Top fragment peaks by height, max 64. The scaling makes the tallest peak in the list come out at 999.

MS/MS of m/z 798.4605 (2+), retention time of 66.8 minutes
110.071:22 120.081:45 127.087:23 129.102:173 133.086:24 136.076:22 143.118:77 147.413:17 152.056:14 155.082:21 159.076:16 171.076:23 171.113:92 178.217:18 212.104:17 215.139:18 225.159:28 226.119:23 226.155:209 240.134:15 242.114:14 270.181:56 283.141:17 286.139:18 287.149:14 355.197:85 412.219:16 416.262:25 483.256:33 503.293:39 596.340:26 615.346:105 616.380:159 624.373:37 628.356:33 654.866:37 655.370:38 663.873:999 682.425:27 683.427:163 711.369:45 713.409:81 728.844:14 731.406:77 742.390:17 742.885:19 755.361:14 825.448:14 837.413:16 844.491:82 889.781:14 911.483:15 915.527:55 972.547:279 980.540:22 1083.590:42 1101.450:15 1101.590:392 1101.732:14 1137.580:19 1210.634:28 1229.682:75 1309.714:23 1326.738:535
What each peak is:
y4 416.262
y5 +S 503.293
y6 +L 616.380
y7 +D 731.406
y8 +L 844.491
y9 +A 915.527
y10 +G 972.547
y11 +E 1101.590
y12 +K 1229.682
y12^2 615.346
y13 +P 1326.738
y13^2 663.873
y14^2 +V 713.409
b2 +GL 171.113
b3 +V 270.181
b6 +PKE 624.373
b10 980.540
y13-17 1309.714
y13-18^2 654.866
a2 143.118
internal-PK 226.155
internal-PKE 355.197
internal-PKEG 412.219
internal-PKEGA 483.256
internal-PKEGAL 596.340
y13-18^2 13C 655.370
Best match: GLVPKEGALDLSGLRA [almost certain]
Chemical formula: C70H122N20O22
Precursor error: +1.4 ppm
Protein match: Phosphoenolpyruvate carboxykinase [GTP], mitochondrial (PCK2, Q16822)
Organism: Homo sapiens
Measured neutral mass: 1594.906 Da
Stretches of unproven order: G1-L2, G13-A16

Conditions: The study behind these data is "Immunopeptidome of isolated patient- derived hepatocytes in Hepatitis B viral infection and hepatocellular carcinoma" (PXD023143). The biological source of the sample is Homo sapiens. Sample details: extract: HLA-I bound peptides (immunoprecipitation). The peptides were analyzed without enzymatic digestion. Instrument: Orbitrap Fusion Lumos; fragmentation: HCD.